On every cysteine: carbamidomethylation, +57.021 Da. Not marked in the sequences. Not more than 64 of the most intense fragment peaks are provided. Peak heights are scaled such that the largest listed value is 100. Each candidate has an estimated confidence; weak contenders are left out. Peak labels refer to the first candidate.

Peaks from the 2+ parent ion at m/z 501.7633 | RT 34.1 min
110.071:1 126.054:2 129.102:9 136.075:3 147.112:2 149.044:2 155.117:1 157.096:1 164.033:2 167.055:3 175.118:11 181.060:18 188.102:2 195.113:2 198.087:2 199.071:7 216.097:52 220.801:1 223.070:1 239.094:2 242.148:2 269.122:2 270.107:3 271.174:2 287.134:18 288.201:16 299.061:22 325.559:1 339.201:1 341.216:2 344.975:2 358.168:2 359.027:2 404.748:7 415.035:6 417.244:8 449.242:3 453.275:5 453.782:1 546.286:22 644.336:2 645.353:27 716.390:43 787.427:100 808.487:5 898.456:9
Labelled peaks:
- y1+, 175.118
- y2+, 288.201
- y3+, 417.244
- y4+, 546.286
- y5+, 645.353
- y6+, 716.390
- y7+, 787.427
- b2+, 216.097
- b3+, 287.134
- b4+, 358.168
- y2-NH3+, 271.174
- y8-NH3+, 898.456
- y8-H2O++, 449.242
- b2-H2O+, 198.087
- b2-NH3+, 199.071
- b3-H2O+, 269.122
- b3-NH3+, 270.107
- a2+, 188.102
- AAV internal, 242.148
Interpretation: SQAAVEELR
Confidence: 99%
Could also be: n/a
Formula: C41H71N13O16
Share of listed intensity explained: 75%
Bonds covered: 7 of 8
Organism: Homo sapiens
Measured neutral mass: 1001.512 Da

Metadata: Species: Homo sapiens. Fragment ions were generated by HCD.